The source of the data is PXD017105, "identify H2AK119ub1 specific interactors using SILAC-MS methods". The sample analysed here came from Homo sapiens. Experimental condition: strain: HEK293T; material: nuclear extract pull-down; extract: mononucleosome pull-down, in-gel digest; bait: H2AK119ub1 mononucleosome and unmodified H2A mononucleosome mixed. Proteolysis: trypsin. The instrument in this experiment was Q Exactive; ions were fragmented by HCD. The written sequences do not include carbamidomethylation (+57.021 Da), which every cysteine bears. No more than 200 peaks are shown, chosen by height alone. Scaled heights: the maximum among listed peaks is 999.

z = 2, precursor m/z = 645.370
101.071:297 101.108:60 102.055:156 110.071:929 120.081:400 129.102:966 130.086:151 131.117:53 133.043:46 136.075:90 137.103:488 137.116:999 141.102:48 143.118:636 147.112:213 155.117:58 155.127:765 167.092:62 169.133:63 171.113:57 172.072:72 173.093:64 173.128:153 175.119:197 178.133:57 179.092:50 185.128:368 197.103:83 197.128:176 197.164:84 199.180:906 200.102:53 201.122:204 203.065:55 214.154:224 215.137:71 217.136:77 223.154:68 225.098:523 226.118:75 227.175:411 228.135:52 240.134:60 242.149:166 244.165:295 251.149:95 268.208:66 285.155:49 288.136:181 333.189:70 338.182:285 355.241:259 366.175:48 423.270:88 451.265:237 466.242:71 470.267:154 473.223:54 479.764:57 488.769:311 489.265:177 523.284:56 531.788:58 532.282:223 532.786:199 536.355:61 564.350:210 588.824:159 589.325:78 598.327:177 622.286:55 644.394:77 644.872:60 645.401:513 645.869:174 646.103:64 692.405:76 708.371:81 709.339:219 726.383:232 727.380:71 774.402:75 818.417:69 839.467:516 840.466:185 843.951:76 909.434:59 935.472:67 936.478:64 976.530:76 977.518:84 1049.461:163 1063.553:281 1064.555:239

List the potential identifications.
ILSHLQQDSLK[+8.0142]
How sure: 99%
Competing matches: none

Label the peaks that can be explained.
101.071 immonium Q, 110.071 immonium H, 137.116 y1-H2O, 155.127 y1, 199.180 a2, 227.175 b2, 268.208 y2, 338.182 int LSH, 355.241 y3, 423.270 a4, 451.265 b4, 466.242 int SHLQ, 470.267 y4, 479.764 y8-H2O++, 488.769 y8++, 523.284 y9-H2O++, 532.282 y9++, 532.786 y9++ isotope, 536.355 a5, 564.350 b5, 588.824 y10++, 589.325 y10++ isotope, 598.327 y5, 692.405 b6, 708.371 y6-H2O, 726.383 y6, 727.380 y6 isotope, 839.467 y7, 840.466 y7 isotope, 976.530 y8, 1063.553 y9, 1064.555 y9 isotope

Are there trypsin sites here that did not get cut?
No missed cleavages.

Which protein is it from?
Probable ATP-dependent RNA helicase DDX56 (DDX56, Q9NY93), residues 145 to 155.